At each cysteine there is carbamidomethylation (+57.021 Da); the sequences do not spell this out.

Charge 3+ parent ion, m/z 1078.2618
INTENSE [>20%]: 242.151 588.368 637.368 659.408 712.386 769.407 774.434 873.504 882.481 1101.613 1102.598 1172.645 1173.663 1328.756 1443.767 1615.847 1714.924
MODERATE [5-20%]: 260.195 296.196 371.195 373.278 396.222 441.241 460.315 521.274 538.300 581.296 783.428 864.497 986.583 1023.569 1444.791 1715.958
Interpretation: AVAELDLGLPVVAGNVVTADGVADLVDAGASILK
Probability correct: 99%
Modifications: none | Chemical formula: C143H242N36O48 | Calculated monoisotopic mass: 3231.7602 Da | Cleavages seen: 19 of 33 | Precursor neutral mass: 3231.764 Da | Residues whose order the peaks leave open: A1-A3, L5-L7, P10-V16, T18-A19, G21-V22, G29-A30, L33-K34
Peak labels: y2 260.195 | y3 373.278 | y4 460.315 | y6 588.368 | y7 659.408 | y8 774.434 | y9 873.504 | y10 986.583 | y11 1101.613 | y12 1172.645 | y14 1328.756 | y15 1443.767 | y17 1615.847 | y18 1714.924 | b3 242.151 | b4 371.195 | b7 712.386 | b8 769.407 | b9 882.481 | b6-H2O 581.296 | b9-H2O 864.497 | int(PVV) 296.196 | int(PVVAGN) 538.300

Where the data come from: The sample is from Microbacterium sp. Recorded for this sample: strain: Viu2A. The proteins were cleaved with trypsin. Spectra from Q Exactive HF.